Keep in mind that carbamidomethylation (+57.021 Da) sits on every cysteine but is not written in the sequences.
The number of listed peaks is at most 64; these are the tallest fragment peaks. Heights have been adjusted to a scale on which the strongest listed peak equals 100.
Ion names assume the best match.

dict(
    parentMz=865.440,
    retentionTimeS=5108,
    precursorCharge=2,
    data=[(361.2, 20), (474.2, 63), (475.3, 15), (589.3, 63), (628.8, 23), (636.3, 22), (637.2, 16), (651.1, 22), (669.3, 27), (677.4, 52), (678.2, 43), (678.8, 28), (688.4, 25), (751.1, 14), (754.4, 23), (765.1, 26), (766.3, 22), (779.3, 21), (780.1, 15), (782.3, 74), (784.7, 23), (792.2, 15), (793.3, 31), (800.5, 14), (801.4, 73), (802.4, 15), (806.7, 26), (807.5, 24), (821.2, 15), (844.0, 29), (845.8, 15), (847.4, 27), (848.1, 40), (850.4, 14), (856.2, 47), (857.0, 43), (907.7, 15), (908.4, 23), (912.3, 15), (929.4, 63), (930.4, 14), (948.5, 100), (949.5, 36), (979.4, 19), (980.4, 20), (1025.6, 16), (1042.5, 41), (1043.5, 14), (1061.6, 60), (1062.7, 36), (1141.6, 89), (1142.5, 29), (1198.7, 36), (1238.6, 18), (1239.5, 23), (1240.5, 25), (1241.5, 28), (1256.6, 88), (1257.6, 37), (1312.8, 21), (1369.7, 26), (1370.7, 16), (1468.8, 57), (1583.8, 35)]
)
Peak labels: {"y3": 361.2, "y4": 474.2, "y5": 589.3, "y6": 688.4, "y7": 801.4, "y8": 948.5, "y9": 1061.6, "y10": 1198.7, "y11": 1312.8, "y13(2+)": 765.1, "y14(2+)": 793.3, "b7": 669.3, "b8": 782.3, "b9": 929.4, "b10": 1042.5, "b11": 1141.6, "b12": 1256.6, "b12(2+)": 628.8, "b13": 1369.7, "b14": 1468.8, "b15": 1583.8, "b9-NH3": 912.3, "b10-NH3": 1025.6, "b12-H2O": 1238.6, "b12-NH3": 1239.5, "a8": 754.4, "prec-H2O(2+)": 856.2, "y4 isotope": 475.3, "y7 isotope": 802.4, "b9 isotope": 930.4, "y8 isotope": 949.5, "b10 isotope": 1043.5, "y9 isotope": 1062.7, "b11 isotope": 1142.5, "b12 isotope": 1257.6, "b13 isotope": 1370.7}
Sequences that fit:
- SGGTDNHLFLVDLVDK (prob. 99%)
Mods: none
Molecular formula: C76H120N20O26
Bonds covered: 13 of 15
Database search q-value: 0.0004
Source protein: Serine hydroxymethyltransferase (glyA, Q8XA55)
Location: 311-326
Taxon: Escherichia coli
Neutral mass: 1728.865 Da
Order not shown by the fragments: S1-G2, T4-D5

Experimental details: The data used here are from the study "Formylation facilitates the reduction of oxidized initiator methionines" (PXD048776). The sample originates from Escherichia coli. Sample details: method: C18 nanoLC, Orbitrap Fusion Lumos, positive mode, DDA CID. Protease used: trypsin. Fragmentation technique: CID. Fragments were measured at unit resolution, so match them within 0.5 m/z.